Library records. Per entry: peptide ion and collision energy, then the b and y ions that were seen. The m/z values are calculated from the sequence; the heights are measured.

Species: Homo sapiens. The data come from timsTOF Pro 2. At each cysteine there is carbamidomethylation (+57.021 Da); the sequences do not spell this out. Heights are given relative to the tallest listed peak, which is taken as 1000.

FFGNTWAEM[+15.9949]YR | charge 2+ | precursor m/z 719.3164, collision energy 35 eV
> (352.166 516) (b3)
> (485.218 516) (y3)
> (567.256 1000) (b5)
> (614.260 333) (y4)
> (685.297 603) (y5)
> (871.377 246) (y6)
> (972.424 413) (y7)
> (1086.467 508) (y8)
> (1143.489 500) (y9)

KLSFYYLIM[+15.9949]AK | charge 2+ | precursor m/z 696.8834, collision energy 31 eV
> (365.185 1000) (y3)
> (476.287 497) (b4)
> (478.269 582) (y4)
> (639.350 531) (b5)
> (754.417 587) (y6)
> (915.497 147) (b7)
> (917.480 412) (y7)
> (1028.582 525) (b8)
> (1151.581 627) (y9)
> (1264.665 548) (y10)

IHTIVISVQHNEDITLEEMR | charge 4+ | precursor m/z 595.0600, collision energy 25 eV
> (306.159 563) (y2)
> (352.198 616) (b3)
> (389.692 899) (y6++)
> (435.202 384) (y3)
> (465.282 568) (b4)
> (564.245 742) (y4)
> (564.350 581) (b5)
> (677.329 327) (y5)
> (677.434 1000) (b6)
> (743.886 625) (b13++)
> (757.849 463) (y12++)
> (778.376 485) (y6)
> (800.428 777) (b14++)
> (850.899 568) (y14++)
> (850.952 432) (b15++)
> (1036.537 349) (b18++)

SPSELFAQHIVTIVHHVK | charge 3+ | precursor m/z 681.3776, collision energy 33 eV
> (246.181 882) (y2)
> (401.167 426) (b4)
> (499.241 605) (b9++)
> (514.251 267) (b5)
> (520.299 672) (y4)
> (555.783 415) (b10++)
> (619.367 385) (y5)
> (655.841 97) (b12++)
> (655.888 615) (y11++)
> (661.319 210) (b6)
> (691.407 456) (y12++)
> (732.452 390) (y6)
> (761.917 390) (b14++)
> (764.941 1000) (y13++)
> (821.483 636) (y14++)
> (833.499 405) (y7)
> (860.415 410) (b8)
> (886.004 390) (y15++)
> (929.520 369) (y16++)
> (932.568 287) (y8)
> (948.510 338) (b17++)
> (978.047 256) (y17++)
> (997.474 128) (b9)
> (1045.652 354) (y9)
> (1209.626 128) (b11)
> (1310.769 282) (y11)

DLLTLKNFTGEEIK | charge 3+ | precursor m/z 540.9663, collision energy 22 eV
> (229.118 513) (b2)
> (260.197 358) (y2)
> (338.679 406) (y6++)
> (342.202 352) (b3)
> (443.250 336) (b4)
> (473.274 550) (b8++)
> (518.282 406) (y4)
> (533.282 645) (y9++)
> (575.304 349) (y5)
> (589.824 447) (y10++)
> (640.348 1000) (y11++)
> (676.351 277) (y6)
> (681.351 503) (b12++)
> (696.890 931) (y12++)
> (798.472 311) (b7)
> (937.463 283) (y8)
> (945.540 406) (b8)

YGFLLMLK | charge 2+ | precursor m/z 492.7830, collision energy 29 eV
> (260.197 906) (y2)
> (368.160 1000) (b3)
> (391.237 966) (y3)
> (504.321 966) (y4)
> (617.405 718) (y5)
> (764.474 752) (y6)
> (821.495 863) (y7)

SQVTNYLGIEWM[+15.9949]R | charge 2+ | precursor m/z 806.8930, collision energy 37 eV
> (216.098 380) (b2)
> (315.166 728) (b3)
> (416.214 432) (b4)
> (508.234 282) (y3)
> (530.257 329) (b5)
> (637.276 474) (y4)
> (693.320 329) (b6)
> (750.360 324) (y5)
> (806.404 446) (b7)
> (807.382 1000) (y6)
> (920.466 662) (y7)
> (976.510 178) (b9)
> (1083.529 268) (y8)
> (1105.552 136) (b10)
> (1197.572 366) (y9)
> (1298.620 216) (y10)
> (1397.688 178) (y11)

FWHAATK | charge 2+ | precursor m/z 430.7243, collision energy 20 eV
> (319.198 870) (y3)
> (334.155 651) (b2)
> (390.235 316) (y4)
> (471.214 567) (b3)
> (527.294 805) (y5)
> (613.288 88) (b5)
> (713.373 1000) (y6)
> (714.336 274) (b6)

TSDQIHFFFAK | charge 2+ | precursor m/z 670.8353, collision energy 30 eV
> (365.218 967) (y3)
> (432.173 915) (b4)
> (512.287 809) (y4)
> (545.257 756) (b5)
> (659.355 533) (y5)
> (682.315 803) (b6)
> (796.414 803) (y6)
> (829.384 1000) (b7)
> (909.498 829) (y7)
> (976.452 559) (b8)
> (1037.557 480) (y8)
> (1123.521 493) (b9)
> (1152.584 790) (y9)
> (1194.558 480) (b10)

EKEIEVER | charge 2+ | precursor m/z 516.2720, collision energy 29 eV
> (304.162 511) (y2)
> (387.187 623) (b3)
> (403.230 657) (y3)
> (500.271 348) (b4)
> (532.273 747) (y4)
> (645.357 605) (y5)
> (728.383 258) (b6)
> (774.399 1000) (y6)
> (857.425 425) (b7)
> (902.494 305) (y7)